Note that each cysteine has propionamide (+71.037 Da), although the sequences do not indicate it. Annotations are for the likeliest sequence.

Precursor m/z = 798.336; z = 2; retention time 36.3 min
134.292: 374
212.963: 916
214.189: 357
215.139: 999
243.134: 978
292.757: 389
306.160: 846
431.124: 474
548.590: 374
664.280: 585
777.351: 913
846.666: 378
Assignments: a2+ (215.139), b2+ (243.134), y2+ (306.160), y5+ (664.280), y6+ (777.351)
Proposed peptides:
  IEEGM[+15.9949]DQINEDMR | 90%
Modified residues: oxidation on M5 | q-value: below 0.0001 | Protein's organism: Bos taurus | Stretches of unproven order: I1-E2, E3-Q7, N9-D11, M12-R13

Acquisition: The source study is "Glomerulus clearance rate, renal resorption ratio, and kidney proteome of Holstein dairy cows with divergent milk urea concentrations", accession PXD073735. This one is from Bos taurus. Sample conditions: strain: German Holstein; material: kidney cortex and medulla; medium: total mixed ration, 15% crude protein. The protease used was trypsin. The peptides were measured on Q Exactive HF.